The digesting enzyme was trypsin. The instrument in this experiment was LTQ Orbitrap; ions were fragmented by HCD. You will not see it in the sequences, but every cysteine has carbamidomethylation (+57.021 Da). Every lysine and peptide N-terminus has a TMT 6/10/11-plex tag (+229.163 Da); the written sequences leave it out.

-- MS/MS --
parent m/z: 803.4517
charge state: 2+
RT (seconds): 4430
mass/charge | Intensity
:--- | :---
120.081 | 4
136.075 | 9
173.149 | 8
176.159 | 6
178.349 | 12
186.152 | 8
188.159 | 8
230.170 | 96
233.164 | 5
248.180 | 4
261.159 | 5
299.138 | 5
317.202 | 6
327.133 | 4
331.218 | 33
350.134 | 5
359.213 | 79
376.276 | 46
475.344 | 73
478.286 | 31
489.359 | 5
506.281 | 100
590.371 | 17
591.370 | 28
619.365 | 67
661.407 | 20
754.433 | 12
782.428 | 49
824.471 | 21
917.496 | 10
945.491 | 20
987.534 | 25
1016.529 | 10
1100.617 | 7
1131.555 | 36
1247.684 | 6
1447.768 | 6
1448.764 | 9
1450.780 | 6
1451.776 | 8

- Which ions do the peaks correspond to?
  120.081 (imm. F), 136.075 (imm. Y), 230.170 (whole tag), 233.164 (int. FI-CO), 261.159 (int. FI), 299.138 (int. YY-CO), 327.133 (int. YY), 331.218 (a1), 350.134 (int. YAD), 359.213 (b1), 376.276 (y1), 475.344 (y2), 478.286 (a2), 506.281 (b2), 590.371 (y3), 591.370 (a3), 619.365 (b3), 661.407 (y4), 754.433 (a4), 782.428 (b4), 824.471 (y5), 917.496 (a5), 945.491 (b5), 987.534 (y6), 1016.529 (b6), 1100.617 (y7), 1131.555 (b7), 1247.684 (y8)

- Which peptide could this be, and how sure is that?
  EFIYYADVK [99%]

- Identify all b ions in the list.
  b1, b2, b3, b4, b5, b6 and b7.

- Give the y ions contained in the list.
  y1, y2, y3, y4, y5, y6, y7 and y8.

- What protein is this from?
  Ras-related protein Rab-9A (RAB9A, P51151, Homo sapiens), residues 104 to 112; it is shared, with other genes numbering 4.